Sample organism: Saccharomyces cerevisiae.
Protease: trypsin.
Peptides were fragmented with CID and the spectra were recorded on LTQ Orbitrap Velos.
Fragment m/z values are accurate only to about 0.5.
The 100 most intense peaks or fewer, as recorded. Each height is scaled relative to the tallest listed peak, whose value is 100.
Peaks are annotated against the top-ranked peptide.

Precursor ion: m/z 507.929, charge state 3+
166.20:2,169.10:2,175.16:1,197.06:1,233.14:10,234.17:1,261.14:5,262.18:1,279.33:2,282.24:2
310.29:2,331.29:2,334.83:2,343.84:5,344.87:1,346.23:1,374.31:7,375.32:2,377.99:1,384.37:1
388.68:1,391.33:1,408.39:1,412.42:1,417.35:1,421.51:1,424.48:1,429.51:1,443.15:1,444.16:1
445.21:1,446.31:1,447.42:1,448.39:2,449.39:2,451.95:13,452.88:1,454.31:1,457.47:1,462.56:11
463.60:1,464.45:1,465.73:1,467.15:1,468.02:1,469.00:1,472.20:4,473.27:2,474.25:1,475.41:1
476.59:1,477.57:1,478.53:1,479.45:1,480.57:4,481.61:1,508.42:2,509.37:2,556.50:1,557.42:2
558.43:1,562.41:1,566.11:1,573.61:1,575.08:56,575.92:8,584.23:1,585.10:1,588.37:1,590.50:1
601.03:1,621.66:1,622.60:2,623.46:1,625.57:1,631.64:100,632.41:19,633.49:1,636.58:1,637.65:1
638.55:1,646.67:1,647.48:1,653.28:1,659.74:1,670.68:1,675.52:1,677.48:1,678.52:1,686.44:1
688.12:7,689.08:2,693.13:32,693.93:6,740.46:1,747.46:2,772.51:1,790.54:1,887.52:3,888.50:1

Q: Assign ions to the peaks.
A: 331.29 (y2), 279.33 (y4++), 343.84 (y5++), 451.95 (y7++), 575.08 (y9++), 631.64 (y10++), 688.12 (y11++), 261.14 (b2), 374.31 (b3), 233.14 (a2), 375.32 (b3 isotope)

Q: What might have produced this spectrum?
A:
1. M(+15.99)IIFVSEEPERR (confident)

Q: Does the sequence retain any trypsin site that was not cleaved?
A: No cut occurred after R11, so the count is 1.

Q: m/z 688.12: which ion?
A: mz=688.12; ion=y11++; description=the last 11 residues (IIFVSEEPERR), charge 2+